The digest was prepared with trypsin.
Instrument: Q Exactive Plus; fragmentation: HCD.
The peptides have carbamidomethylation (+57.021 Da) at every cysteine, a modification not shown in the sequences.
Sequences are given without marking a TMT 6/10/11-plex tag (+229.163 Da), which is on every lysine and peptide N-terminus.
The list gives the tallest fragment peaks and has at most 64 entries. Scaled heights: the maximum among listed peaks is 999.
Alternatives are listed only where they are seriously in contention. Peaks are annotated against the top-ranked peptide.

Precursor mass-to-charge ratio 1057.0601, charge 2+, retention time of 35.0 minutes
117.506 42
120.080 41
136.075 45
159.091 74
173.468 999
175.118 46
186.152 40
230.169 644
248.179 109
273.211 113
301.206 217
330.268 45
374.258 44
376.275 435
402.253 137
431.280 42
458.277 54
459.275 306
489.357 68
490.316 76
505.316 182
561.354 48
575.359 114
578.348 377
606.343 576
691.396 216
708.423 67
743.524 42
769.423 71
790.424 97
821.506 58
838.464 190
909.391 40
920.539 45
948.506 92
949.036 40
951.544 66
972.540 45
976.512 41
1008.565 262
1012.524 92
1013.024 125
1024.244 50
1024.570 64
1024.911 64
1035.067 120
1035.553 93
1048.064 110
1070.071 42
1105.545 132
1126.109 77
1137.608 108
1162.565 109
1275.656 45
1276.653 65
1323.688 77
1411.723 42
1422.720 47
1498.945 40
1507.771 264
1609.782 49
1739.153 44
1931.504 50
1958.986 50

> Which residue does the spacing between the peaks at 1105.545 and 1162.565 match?
Peak-to-peak difference 57.020; matches glycine (G), residue mass 57.021.

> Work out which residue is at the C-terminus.
It is lysine (K).

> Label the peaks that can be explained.
376.28 [y1 +K]; 505.32 [y2 +E]; 691.40 [y3 +W]; 838.46 [y4 +F]; 951.54 [y5 +L]; 1008.57 [y6 +G]; 1137.61 [y7 +E]; 1323.69 [y8 +W]; 1507.77 [y10 +PS]; 301.21 [b1 +A]; 402.25 [b2 +T]; 459.28 [b3 +G]; 606.34 [b4 +F]; 790.42 [b6 +PS]; 976.51 [b7 +W]; 1105.55 [b8 +E]; 1162.57 [b9 +G]; 1275.66 [b10 +L]; 1422.72 [b11 +F]; 273.21 [a1]; 374.26 [a2]; 431.28 [a3]; 578.35 [a4]; 948.51 [a7]; 120.08 [F immonium]; 159.09 [W immonium]; 230.17 [whole tag]; 1276.65 [b10+i]

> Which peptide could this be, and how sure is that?
ATGFPSWEGLFWEK
ID confidence: secure

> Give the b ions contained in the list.
b1, b2, b3, b4, b6, b7, b8, b9, b10 and b11.

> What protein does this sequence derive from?
Putative pre-mRNA splicing factor (CTHT_0071250, G0SFL3, Chaetomium thermophilum), residues 1465 to 1478.

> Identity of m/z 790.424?
The peak at m/z 790.424 is b6: the first 6 residues (ATGFPS), charge 1+.